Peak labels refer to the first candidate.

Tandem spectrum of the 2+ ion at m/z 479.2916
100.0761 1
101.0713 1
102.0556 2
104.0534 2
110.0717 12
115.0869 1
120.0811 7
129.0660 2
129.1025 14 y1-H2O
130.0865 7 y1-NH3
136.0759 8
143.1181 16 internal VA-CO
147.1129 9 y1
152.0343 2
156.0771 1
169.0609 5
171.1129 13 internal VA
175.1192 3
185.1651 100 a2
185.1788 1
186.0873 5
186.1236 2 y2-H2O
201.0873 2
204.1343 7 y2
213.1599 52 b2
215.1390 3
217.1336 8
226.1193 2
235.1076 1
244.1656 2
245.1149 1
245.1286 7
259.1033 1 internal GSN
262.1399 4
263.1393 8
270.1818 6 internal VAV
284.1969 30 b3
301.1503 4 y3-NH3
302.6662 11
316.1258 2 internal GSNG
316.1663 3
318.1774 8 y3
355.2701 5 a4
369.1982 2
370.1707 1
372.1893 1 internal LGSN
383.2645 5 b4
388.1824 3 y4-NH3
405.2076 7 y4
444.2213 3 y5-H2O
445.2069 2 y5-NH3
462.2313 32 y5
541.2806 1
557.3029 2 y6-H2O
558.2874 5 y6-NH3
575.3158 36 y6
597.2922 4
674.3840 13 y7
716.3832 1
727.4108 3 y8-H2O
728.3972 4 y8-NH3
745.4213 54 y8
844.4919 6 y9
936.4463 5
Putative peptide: IVAVLGSNGK (prob. 0.99)
PTMs: none
Formula: C42H76N12O13
Calculated mass: 956.5655 Da
Share of listed intensity explained: 79%
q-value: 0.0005

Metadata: The sample: organism: mouse gut metagenome; material: faeces. The protease used was trypsin. Run on Q Exactive HF, fragmented with HCD.